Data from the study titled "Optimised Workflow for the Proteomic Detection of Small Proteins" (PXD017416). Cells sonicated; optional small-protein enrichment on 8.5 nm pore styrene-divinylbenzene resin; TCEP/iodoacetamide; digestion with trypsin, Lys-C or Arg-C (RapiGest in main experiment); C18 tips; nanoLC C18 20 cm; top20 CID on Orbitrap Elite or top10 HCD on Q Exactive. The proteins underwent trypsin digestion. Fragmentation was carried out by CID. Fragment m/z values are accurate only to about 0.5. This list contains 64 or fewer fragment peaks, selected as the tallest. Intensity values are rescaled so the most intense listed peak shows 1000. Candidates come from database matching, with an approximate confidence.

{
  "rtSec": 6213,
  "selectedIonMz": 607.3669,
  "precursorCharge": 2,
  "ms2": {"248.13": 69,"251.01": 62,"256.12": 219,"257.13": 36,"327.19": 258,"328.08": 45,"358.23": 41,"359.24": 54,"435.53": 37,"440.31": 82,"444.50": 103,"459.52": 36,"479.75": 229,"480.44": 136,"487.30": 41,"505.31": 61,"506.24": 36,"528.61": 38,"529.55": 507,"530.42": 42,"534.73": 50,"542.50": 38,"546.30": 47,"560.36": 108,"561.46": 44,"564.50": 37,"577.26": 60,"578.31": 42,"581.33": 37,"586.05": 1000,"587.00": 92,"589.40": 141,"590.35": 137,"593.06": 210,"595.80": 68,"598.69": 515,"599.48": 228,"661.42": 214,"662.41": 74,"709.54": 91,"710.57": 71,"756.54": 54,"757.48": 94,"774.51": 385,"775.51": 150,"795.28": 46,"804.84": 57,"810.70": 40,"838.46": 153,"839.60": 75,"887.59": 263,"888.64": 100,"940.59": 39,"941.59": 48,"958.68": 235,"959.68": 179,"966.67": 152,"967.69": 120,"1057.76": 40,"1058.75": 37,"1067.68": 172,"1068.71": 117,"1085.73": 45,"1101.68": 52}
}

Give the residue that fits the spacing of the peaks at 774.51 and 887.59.
The difference is 113.08, which corresponds to leucine or isoleucine (L/I), residue mass 113.08.

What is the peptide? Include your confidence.
[Carbamyl]-IVAILREQTK - 90%

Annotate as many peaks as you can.
y2 (248.13) | b2 (256.12) | b3 (327.19) | y3-H2O (358.23) | y3-NH3 (359.24) | b4 (440.31) | y7 2+ (444.50) | y8 2+ (479.75) | y4-H2O (487.30) | y4 (505.31) | y9 2+ (529.55) | precursor-H2O 2+ (598.69) | y5 (661.42) | y5 isotope (662.41) | b6 (709.54) | y6-H2O (756.54) | y6-NH3 (757.48) | y6 (774.51) | y6 isotope (775.51) | b7 (838.46) | b7 isotope (839.60) | y7 (887.59) | y7 isotope (888.64) | y8-H2O (940.59) | y8-NH3 (941.59) | y8 (958.68) | y8 isotope (959.68) | b8 (966.67) | b8 isotope (967.69) | y9 (1057.76) | b9 (1067.68) | b9 isotope (1068.71)

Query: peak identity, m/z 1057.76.
m/z 1057.76 is identified as y9, representing the last 9 residues (VAILREQTK), charge 1+.

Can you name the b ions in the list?
b2, b3, b4, b6, b7, b8 and b9.

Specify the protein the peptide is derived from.
SPbeta prophage-derived uncharacterized protein YokE (yokE, O32002), residues 151 to 160.